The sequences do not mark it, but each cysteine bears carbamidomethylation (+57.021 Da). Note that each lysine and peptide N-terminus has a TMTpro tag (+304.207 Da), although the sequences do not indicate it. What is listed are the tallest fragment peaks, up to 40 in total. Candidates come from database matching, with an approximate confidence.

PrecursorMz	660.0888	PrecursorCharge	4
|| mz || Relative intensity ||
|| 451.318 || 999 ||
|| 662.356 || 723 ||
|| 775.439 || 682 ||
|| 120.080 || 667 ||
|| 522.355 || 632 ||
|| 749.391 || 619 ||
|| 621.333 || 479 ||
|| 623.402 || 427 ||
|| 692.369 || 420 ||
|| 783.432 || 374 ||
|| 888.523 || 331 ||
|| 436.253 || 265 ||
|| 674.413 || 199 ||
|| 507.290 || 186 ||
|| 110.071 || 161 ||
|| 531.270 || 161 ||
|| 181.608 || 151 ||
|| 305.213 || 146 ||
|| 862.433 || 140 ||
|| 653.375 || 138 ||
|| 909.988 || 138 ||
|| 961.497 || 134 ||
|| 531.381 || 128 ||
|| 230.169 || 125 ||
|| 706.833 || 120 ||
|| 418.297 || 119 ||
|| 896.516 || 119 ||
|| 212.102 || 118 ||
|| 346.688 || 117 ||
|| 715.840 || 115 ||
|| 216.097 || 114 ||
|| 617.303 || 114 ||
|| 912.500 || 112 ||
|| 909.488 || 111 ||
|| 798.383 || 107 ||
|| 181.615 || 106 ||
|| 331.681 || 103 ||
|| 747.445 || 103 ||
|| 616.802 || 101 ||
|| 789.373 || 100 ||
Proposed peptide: MANAGPNTNGSQFFICTAK
Confidence: 99%
Modified residues: only the fixed ones
Molecular formula: C102[13C]14H183N27[15N]4O34S2
Calculated monoisotopic mass: 2636.3336 Da
Mass error: -2.9 ppm
Intensity explained: 55%
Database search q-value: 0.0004
Peptide ends: one end was not made by the enzyme
Residues whose order the peaks leave open: P6-F14
Annotated peaks:
- imm F, 120.080
- int PN, 212.102
- int NT, 216.097
- intact tag, 305.213
- b1+, 436.253
- y1+, 451.318
- b2+, 507.290
- y2+, 522.355
- b3+, 621.333
- y3+, 623.402
- b4+, 692.369
- b5+, 749.391
- y4+, 783.432
- y5+, 896.516

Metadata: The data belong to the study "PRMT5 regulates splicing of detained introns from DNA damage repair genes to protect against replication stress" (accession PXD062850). Source organism: Homo sapiens. The sample: material: Merkel cell carcinoma cells. Digested with trypsin. Fragmentation: HCD; instrument: Orbitrap Eclipse.